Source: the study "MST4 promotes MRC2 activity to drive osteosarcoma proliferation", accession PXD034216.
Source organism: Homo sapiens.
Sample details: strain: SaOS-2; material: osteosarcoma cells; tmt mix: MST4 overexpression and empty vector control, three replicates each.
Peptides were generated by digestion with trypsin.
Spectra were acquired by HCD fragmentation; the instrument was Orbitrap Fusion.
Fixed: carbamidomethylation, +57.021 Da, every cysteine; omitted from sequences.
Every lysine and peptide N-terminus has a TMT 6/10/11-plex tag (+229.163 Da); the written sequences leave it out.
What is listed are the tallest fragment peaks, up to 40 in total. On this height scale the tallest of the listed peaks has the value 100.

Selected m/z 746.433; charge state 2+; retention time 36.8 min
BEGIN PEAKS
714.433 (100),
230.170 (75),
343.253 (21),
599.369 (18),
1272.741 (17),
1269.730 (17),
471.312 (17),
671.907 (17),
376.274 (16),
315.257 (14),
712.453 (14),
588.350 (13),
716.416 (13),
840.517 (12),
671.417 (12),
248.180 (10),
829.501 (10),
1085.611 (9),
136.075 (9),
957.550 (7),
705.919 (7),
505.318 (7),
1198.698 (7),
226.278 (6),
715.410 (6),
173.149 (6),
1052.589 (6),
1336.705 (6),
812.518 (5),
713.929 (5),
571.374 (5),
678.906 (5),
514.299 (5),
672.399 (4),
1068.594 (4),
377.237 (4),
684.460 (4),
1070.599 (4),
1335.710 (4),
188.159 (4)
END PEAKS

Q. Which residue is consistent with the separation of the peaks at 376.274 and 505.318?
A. The difference is 129.044, which corresponds to glutamate (E), residue mass 129.043.

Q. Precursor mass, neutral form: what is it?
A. Take the m/z, subtract 1.00728, multiply what remains by 2, and you get 1490.851 Da.

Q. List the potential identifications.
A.
#1 LQQLQM[+15.9949]EK (very high, 99%)

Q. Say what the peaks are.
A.
ion	m/z
cleaved tag	230.170
a1	315.257
b1	343.253
y1	376.274
b2	471.312
y2	505.318
a3	571.374
y3-CH4SO	588.350
b3	599.369
a4	684.460
b4	712.453
p-CH4SO++	714.433
y4-CH4SO	716.416
a5	812.518
y5-CH4SO	829.501
b5	840.517
y6-CH4SO	957.550
b7-CH4SO	1052.589
y7-CH4SO	1085.611